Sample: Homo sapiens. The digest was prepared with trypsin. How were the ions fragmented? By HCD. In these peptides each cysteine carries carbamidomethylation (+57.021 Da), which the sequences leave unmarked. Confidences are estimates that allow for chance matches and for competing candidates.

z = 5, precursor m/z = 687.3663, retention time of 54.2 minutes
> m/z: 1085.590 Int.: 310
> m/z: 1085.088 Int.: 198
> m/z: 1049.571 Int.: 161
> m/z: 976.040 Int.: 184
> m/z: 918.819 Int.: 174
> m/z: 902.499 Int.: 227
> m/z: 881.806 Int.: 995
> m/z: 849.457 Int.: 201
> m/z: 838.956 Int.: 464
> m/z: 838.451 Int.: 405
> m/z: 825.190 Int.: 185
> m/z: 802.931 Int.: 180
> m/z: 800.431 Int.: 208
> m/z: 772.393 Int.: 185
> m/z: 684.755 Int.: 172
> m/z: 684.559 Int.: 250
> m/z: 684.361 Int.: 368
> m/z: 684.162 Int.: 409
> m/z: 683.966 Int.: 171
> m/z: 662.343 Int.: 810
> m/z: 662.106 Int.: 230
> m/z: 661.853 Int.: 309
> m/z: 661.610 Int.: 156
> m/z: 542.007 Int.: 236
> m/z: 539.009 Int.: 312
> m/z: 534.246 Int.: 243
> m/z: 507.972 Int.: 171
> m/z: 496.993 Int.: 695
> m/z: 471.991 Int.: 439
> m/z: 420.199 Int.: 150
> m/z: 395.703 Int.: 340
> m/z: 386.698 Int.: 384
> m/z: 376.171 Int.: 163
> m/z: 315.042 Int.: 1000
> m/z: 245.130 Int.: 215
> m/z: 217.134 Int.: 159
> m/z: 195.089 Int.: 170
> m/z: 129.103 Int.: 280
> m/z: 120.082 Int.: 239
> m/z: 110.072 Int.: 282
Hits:
1) HGPQNKQPFMVAFFKATEVHFRSIRSTGSK | 90%
PTMs: none
Theoretical neutral mass: 3431.7673 Da
Share of listed intensity explained: 67%
Taxon: Homo sapiens
Residues the ladder does not order: H1-G2, P3-Q4, M10-V11, T17-K30
Fragment ions: 802.931 = y(14)^2, 838.451 = y(15)^2, 902.499 = y(16)^2, 976.040 = y(17)^2, 1049.571 = y(18)^2, 1085.088 = y(19)^2, 800.431 = y(21)^3, 849.457 = y(22)^3, 881.806 = y(23)^3, 195.089 = b(2), 420.199 = b(4), 534.246 = b(5), 662.343 = b(6), 395.703 = b(7)^2, 129.103 = y(1)-H2O, 772.393 = b(7)-H2O, 386.698 = b(7)-H2O^2, 683.966 = prec-NH3^5, 217.134 = internal PF-CO, 245.130 = internal PF, 376.171 = internal PFM, 110.072 = imm. H, 120.082 = imm. F, 684.162 = prec-NH3^5 13C, 684.361 = prec-NH3^5 13C2, 684.559 = prec-NH3^5 13C3, 838.956 = y(15)^2 13C, 1085.590 = y(19)^2 13C